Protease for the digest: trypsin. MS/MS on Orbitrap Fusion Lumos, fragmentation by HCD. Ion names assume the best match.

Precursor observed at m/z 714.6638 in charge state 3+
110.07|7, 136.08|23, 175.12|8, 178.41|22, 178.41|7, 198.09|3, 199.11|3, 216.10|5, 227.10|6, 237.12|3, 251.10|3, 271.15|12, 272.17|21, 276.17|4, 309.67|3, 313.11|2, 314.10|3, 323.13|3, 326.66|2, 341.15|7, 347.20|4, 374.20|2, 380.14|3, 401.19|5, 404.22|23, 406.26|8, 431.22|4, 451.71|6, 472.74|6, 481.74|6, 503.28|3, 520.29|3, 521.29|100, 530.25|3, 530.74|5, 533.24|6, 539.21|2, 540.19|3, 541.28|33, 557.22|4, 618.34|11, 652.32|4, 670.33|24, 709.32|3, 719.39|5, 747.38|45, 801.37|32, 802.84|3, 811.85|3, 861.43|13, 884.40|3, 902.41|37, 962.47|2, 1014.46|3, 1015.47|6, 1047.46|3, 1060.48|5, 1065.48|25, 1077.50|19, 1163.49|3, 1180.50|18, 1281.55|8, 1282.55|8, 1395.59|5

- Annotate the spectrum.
  175.12 = y1, 276.17 = y2, 347.20 = y3, 404.22 = y4, 541.28 = y5, 271.15 = y5^2, 670.33 = y6, 801.37 = y7, 401.19 = y7^2, 902.41 = y8, 451.71 = y8^2, 1065.48 = y9, 533.24 = y9^2, 1180.50 = y10, 1281.55 = y11, 1395.59 = y12, 406.26 = b1, 521.29 = b2, 618.34 = b3, 747.38 = b4, 861.43 = b5, 962.47 = b6, 1077.50 = b7, 652.32 = y6-18, 326.66 = y6-18^2, 884.40 = y8-18, 1047.46 = y9-18, 802.84 = y14-17^2, 503.28 = b2-18, 1060.48 = b7-17, 719.39 = a4, 198.09 = NT-18 internal, 199.11 = PE-28 internal, 216.10 = NT internal, 227.10 = PE internal, 323.13 = PEN-18 internal, 341.15 = PEN internal, 380.14 = TDY internal, 557.22 = PENTD internal, 110.07 = immonium H, 136.08 = immonium Y, 1282.55 = y11 isotope

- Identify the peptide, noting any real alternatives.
  [TMTpro]-TDPENTDYTMEHGATR [0.99]

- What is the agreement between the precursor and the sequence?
  Theory gives m/z 714.6625; the error is then +1.9 ppm.

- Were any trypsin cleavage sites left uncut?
  None.

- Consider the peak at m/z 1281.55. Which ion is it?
  Peak at m/z 1281.55, assigned y11: the last 11 residues (TDYTMEHGATR), charge 1+.

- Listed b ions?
  b1, b2, b3, b4, b5, b6 and b7.